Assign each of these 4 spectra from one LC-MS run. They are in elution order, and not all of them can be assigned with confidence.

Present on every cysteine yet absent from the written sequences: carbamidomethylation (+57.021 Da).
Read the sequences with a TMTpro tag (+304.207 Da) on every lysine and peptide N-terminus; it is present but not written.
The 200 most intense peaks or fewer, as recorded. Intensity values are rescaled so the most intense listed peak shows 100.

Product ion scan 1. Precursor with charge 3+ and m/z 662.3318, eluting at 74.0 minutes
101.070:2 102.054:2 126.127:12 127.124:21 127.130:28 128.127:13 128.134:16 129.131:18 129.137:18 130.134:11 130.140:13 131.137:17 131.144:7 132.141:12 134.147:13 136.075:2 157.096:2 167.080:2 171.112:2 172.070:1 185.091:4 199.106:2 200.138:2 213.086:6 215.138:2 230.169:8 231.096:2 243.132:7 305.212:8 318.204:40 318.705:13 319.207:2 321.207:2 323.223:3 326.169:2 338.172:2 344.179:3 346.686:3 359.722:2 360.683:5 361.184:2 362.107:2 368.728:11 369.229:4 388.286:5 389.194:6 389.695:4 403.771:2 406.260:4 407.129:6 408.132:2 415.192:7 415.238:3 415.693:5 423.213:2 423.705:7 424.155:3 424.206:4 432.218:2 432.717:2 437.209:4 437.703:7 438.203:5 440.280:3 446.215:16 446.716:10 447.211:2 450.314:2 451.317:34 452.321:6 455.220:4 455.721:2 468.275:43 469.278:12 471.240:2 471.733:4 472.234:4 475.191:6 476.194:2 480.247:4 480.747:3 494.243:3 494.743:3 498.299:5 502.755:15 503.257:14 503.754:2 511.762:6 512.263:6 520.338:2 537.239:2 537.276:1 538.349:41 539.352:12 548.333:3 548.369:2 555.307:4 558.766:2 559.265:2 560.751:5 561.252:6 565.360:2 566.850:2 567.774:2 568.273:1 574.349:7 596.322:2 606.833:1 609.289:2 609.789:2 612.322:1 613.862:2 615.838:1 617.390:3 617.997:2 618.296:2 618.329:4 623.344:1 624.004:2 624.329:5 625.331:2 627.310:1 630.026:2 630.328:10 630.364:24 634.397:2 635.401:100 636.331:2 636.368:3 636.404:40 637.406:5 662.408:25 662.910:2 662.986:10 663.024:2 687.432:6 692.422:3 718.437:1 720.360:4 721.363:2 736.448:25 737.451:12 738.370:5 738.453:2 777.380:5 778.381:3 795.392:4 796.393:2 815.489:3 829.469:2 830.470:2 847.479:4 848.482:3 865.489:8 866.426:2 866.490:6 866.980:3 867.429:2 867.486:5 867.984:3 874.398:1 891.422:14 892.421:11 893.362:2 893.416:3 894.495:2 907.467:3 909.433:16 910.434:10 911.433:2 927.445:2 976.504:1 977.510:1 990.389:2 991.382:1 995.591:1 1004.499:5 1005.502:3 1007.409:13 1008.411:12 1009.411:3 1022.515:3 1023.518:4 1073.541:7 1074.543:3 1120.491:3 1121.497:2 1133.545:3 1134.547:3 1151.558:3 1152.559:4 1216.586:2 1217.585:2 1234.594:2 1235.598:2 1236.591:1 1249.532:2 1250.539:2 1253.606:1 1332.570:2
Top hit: YSS(+79.97)NGNLETPSK, probability 95%
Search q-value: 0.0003
Fragment matches: 635.401 is y3 | 468.275 is b1 | 538.349 is y2 | 318.204 is y3++ | 636.404 is y3 13C | 451.317 is y1 | 127.130 is reporter ion | 736.448 is y4 | 127.124 is reporter ion | 129.137 is reporter ion | 129.131 is reporter ion | 131.137 is reporter ion | 909.433 is b6-H3PO4 | 128.134 is reporter ion | 128.127 is reporter ion | 1007.409 is b6 | 130.140 is reporter ion | 318.705 is y3++ 13C | 134.147 is reporter ion | 737.451 is y4 13C | 1008.411 is b6 13C | 469.278 is b1 13C | 126.127 is reporter ion | 539.352 is y2 13C | 132.141 is reporter ion | 130.134 is reporter ion | 368.728 is y4++ | 910.434 is b6-H3PO4 13C | 865.489 is y5 | 305.212 is whole tag | 243.132 is int. LE | 131.144 is reporter ion | 452.321 is y1 13C | 213.086 is int. ET-H2O | 866.490 is y5 13C | 624.329 is b3-H3PO4 | 738.370 is b4-H3PO4 | 637.406 is y3 13C2 | 867.486 is y5 13C2 | 185.091 is int. PS | 847.479 is y5-H2O | 369.229 is y4++ 13C | 1152.559 is b8-H3PO4 13C | 555.307 is b2 | 1023.518 is b7-H3PO4 13C | 795.392 is b5-H3PO4 | 440.280 is a1 | 1022.515 is b7-H3PO4 | 1009.411 is b6 13C2 | 344.179 is int. LET | 1151.558 is b8-H3PO4 | 848.482 is y5-H2O 13C | 617.390 is y3-H2O | 1120.491 is b7 | 171.112 is int. TP-CO | 1250.539 is b8 13C | 520.338 is y2-H2O | 199.106 is int. TP | 359.722 is y4-H2O++ | 911.433 is b6-H3PO4 13C2 | 157.096 is int. PS-CO | 990.389 is b6-NH3 | 1249.532 is b8 | 231.096 is int. ET | 1121.497 is b7 13C | 796.393 is b5-H3PO4 13C | 319.207 is y3++ 13C2 | 215.138 is int. LE-CO | 136.075 is immonium Y | 738.453 is y4 13C2 | 167.080 is int. PS-H2O | 102.054 is immonium E | 625.331 is b3-H3PO4 13C | 326.169 is int. LET-H2O | 893.362 is b5 | 1332.570 is b9-H2O | 718.437 is y4-H2O | 623.344 is y9-H2O++ | 172.070 is int. NG

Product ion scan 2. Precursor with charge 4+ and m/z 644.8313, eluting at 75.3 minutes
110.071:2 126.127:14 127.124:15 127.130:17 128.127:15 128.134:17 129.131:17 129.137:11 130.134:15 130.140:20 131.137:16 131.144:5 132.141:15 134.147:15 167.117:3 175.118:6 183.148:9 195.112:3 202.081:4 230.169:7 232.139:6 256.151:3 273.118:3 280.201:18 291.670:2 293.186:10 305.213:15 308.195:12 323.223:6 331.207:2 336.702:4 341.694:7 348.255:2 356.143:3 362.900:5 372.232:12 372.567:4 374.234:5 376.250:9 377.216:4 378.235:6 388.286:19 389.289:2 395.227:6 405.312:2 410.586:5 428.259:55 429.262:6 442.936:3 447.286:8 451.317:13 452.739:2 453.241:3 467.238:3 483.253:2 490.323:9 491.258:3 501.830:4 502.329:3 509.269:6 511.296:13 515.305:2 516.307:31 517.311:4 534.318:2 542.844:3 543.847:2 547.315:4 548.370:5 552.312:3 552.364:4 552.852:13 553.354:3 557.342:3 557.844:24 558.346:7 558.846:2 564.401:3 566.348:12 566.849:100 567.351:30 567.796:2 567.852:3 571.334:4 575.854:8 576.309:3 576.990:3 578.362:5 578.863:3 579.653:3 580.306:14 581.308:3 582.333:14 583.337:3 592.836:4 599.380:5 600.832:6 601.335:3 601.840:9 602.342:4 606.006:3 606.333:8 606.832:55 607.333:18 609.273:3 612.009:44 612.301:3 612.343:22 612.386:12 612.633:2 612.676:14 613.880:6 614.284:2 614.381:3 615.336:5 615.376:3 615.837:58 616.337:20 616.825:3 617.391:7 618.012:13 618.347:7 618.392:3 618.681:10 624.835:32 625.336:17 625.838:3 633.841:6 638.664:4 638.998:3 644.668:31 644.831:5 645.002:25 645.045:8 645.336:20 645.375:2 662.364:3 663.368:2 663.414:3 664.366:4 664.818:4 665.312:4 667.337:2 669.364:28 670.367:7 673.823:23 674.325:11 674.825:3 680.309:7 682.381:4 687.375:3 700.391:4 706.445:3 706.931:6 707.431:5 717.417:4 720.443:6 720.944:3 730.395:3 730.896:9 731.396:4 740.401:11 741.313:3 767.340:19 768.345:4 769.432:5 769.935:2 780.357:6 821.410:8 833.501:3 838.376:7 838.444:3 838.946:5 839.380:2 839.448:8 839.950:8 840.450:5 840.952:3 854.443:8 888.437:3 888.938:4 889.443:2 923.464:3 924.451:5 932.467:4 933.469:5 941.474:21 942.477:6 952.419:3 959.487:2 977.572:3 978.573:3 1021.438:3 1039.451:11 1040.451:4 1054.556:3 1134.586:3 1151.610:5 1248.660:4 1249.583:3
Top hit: AAS(+79.97)PSKPPISNASAT(+79.97)PVGR, probability 98%
Fragment matches: 566.849 is b6-H3PO4++ | 615.837 is b6++ | 606.832 is b6-H2O++ | 428.259 is y4 | 624.835 is y13-H3PO4++ | 516.307 is b3-H3PO4 | 567.351 is b6-H3PO4++ 13C | 669.364 is y7-H3PO4 | 673.823 is y13++ | 941.474 is y10-H3PO4 | 616.337 is b6++ 13C | 130.140 is reporter ion | 767.340 is y7 | 607.333 is b6-H2O++ 13C | 127.130 is reporter ion | 625.336 is y13-H3PO4++ 13C | 129.131 is reporter ion | 128.134 is reporter ion | 131.137 is reporter ion | 132.141 is reporter ion | 130.134 is reporter ion | 305.213 is whole tag | 134.147 is reporter ion | 127.124 is reporter ion | 128.127 is reporter ion | 126.127 is reporter ion | 580.306 is int. PPISNA | 582.333 is y6-H3PO4 | 511.296 is y5-H3PO4 | 308.195 is int. PPI | 1039.451 is y10 | 129.137 is reporter ion | 740.401 is y8-H3PO4 | 674.325 is y13++ 13C | 376.250 is b1 | 854.443 is y9-H3PO4 | 447.286 is b2 | 670.367 is y7-H3PO4 13C | 617.391 is int. PSK | 680.309 is y6 | 838.376 is y8 | 942.477 is y10-H3PO4 13C | 780.357 is b5-H2O | 429.262 is y4 13C | 395.227 is int. PPIS | 232.139 is y2 | 509.269 is int. PPISN | 720.443 is b9-H3PO4++ | 175.118 is y1 | 644.831 is precursor++++ | 131.144 is reporter ion | 1151.610 is y12-H3PO4 | 769.432 is b9++ | 599.380 is int. PSK-H2O | 202.081 is int. SN | 517.311 is b3-H3PO4 13C | 664.818 is y13-H2O++ | 665.312 is y13-NH3++ | 1040.451 is y10 13C | 768.345 is y7 13C | 1248.660 is y13-H3PO4 | 700.391 is b5-H3PO4 | 664.366 is b7++ | 618.392 is int. PSK 13C | 952.419 is y9 | 256.151 is y5-H3PO4++ | 273.118 is int. SNA | 625.838 is y13-H3PO4++ 13C2 | 167.117 is int. PP-CO | 1054.556 is y11-H3PO4 | 195.112 is int. PP | 720.944 is b9-H3PO4++ 13C | 583.337 is y6-H3PO4 13C | 1249.583 is y12 | 674.825 is y13++ 13C2 | 576.309 is y12-H3PO4++ | 609.273 is y5 | 615.376 is b7-H3PO4++ | 581.308 is int. PPISNA 13C | 567.852 is b6-H3PO4++ 13C2 | 1021.438 is y10-H2O | 839.380 is y8 13C | 348.255 is a1 | 291.670 is y6-H3PO4++ | 769.935 is b9++ 13C | 331.207 is y3 | 614.284 is b3 | 483.253 is int. PISNA

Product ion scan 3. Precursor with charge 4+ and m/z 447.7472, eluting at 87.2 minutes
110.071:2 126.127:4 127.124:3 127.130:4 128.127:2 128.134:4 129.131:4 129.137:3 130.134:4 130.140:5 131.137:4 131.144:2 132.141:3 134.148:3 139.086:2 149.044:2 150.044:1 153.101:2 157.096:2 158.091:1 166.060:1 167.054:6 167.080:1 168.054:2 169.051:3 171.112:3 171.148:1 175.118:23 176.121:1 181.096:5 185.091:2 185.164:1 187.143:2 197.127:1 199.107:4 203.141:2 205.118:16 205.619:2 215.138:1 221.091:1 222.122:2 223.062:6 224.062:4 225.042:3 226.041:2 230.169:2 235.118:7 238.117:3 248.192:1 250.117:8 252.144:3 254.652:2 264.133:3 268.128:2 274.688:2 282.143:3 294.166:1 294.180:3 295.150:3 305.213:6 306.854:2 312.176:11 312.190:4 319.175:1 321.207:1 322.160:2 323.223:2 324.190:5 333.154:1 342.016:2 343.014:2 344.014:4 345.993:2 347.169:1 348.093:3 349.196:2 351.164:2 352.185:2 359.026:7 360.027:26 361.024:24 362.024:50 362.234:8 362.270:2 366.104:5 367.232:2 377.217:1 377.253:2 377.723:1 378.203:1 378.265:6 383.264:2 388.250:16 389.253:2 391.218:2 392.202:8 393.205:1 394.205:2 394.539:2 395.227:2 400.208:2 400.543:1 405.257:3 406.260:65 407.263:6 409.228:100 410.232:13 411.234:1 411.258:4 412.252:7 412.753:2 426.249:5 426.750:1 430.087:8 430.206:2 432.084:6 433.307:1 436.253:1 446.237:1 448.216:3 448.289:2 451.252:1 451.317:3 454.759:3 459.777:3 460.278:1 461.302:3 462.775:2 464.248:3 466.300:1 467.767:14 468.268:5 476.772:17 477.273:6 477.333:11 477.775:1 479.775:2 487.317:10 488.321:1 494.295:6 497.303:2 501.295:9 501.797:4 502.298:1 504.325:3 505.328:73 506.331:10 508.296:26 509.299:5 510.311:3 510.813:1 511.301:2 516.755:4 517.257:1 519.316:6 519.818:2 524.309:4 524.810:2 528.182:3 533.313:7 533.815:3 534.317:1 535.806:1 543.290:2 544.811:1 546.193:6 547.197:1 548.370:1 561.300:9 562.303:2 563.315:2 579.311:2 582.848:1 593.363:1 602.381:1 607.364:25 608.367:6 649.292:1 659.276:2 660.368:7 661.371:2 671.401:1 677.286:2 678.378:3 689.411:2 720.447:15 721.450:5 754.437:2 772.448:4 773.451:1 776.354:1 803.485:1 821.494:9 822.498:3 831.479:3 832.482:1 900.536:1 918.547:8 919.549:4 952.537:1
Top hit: TVPST(+79.97)PTLVVPHR, probability 98%
Fragment matches: 409.228 is y3 | 505.328 is b2 | 406.260 is b1 | 508.296 is y4 | 607.364 is y5 | 175.118 is y1 | 205.118 is y3++ | 720.447 is y6 | 410.232 is y3 13C | 312.176 is y2 | 477.333 is a2 | 487.317 is b2-H2O | 506.331 is b2 13C | 501.295 is y9-H3PO4++ | 821.494 is y7 | 918.547 is y8 | 392.202 is y3-NH3 | 235.118 is int. PH | 378.265 is a1 | 407.263 is b1 13C | 305.213 is whole tag | 608.367 is y5 13C | 509.299 is y4 13C | 181.096 is int. PT-H2O | 130.140 is reporter ion | 366.104 is int. PST(+79.97) | 721.450 is y6 13C | 127.130 is reporter ion | 128.134 is reporter ion | 772.448 is b5-H3PO4 | 131.137 is reporter ion | 199.107 is int. PT | 919.549 is y8 13C | 411.258 is int. PTLV | 501.797 is y9-H3PO4++ 13C | 126.127 is reporter ion | 312.190 is int. PTL | 130.134 is reporter ion | 129.131 is reporter ion | 348.093 is int. PST(+79.97)-H2O | 822.498 is y7 13C | 295.150 is y2-NH3 | 171.112 is int. PT-CO | 459.777 is y8++ | 294.180 is int. PTL-H2O | 132.141 is reporter ion | 127.124 is reporter ion | 134.148 is reporter ion | 129.137 is reporter ion | 391.218 is y3-H2O | 128.127 is reporter ion | 689.411 is b4 | 187.143 is int. TL-CO | 185.091 is int. PS | 205.619 is y3++ 13C | 306.854 is y8+++ | 110.071 is immonium H | 677.286 is int. PST(+79.97)PTL | 254.652 is y4++ | 157.096 is int. PS-CO | 131.144 is reporter ion | 215.138 is int. TL | 488.321 is b2-H2O 13C | 167.080 is int. PS-H2O | 158.091 is y1-NH3 | 544.811 is y10-H3PO4++ | 393.205 is y3-NH3 13C | 460.278 is y8++ 13C | 773.451 is b5-H3PO4 13C | 671.401 is b4-H2O | 197.127 is int. VP | 411.234 is y3 13C2 | 803.485 is y7-H2O | 602.381 is b3 | 176.121 is y1 13C | 502.298 is y9-H3PO4++ 13C2 | 294.166 is y2-H2O | 900.536 is y8-H2O

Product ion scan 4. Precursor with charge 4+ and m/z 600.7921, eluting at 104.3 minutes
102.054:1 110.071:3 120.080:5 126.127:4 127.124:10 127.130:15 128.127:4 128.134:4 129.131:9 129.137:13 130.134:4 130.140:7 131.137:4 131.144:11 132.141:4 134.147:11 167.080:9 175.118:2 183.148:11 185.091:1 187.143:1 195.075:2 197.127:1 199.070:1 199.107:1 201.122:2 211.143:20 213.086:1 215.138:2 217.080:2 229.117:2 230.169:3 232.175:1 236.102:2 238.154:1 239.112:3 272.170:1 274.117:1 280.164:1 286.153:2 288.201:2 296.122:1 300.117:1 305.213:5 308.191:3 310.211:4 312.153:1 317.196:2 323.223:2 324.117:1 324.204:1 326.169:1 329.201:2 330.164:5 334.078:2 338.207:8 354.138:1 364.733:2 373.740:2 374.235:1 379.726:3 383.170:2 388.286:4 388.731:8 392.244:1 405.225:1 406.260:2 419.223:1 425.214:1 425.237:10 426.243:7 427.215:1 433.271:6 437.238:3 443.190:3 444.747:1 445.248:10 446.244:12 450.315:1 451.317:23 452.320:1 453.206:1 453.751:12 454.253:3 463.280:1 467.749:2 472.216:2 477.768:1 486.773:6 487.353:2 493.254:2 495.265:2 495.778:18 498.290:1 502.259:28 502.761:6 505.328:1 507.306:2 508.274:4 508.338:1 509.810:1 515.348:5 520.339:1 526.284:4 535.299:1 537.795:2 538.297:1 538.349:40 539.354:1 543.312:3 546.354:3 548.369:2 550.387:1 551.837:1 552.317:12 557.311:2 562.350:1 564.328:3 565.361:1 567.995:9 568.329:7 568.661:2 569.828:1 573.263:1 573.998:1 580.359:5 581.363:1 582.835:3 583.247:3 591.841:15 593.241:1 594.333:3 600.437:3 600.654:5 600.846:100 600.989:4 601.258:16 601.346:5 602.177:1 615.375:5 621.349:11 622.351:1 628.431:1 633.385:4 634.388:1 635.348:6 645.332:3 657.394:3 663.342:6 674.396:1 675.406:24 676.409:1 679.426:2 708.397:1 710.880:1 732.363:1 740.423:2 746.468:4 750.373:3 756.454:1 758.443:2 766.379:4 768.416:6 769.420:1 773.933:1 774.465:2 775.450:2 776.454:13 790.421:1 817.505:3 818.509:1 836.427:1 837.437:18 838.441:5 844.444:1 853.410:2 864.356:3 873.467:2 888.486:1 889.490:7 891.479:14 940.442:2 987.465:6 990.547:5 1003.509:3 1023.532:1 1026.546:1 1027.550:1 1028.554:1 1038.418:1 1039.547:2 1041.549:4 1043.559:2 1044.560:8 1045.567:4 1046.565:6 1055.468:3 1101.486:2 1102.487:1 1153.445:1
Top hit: QISLASETLDSSGDVS(+79.97)PGPR, probability 75%
Fragment matches: 127.130 is reporter ion | 129.137 is reporter ion | 134.147 is reporter ion | 131.144 is reporter ion | 127.124 is reporter ion | 129.131 is reporter ion | 130.140 is reporter ion | 433.271 is b1 | 305.213 is whole tag | 615.375 is b3-H2O | 633.385 is b3 | 132.141 is reporter ion | 746.468 is b4 | 131.137 is reporter ion | 130.134 is reporter ion | 128.134 is reporter ion | 126.127 is reporter ion | 128.127 is reporter ion | 766.379 is y8-H3PO4 | 546.354 is b2 | 594.333 is y6-H3PO4 | 817.505 is b5 | 1055.468 is y11-H3PO4 | 864.356 is y8 | 940.442 is y10-H3PO4 | 853.410 is y9-H3PO4 | 175.118 is y1 | 495.265 is y5-H3PO4 | 1153.445 is y11 | 593.241 is y5 | 634.388 is b3 13C | 272.170 is y2 | 1038.418 is y10 | 102.054 is immonium E | 818.509 is b5 13C

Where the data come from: The sample: fraction: 6. Peptides were produced with trypsin as the protease. Fragmented using HCD.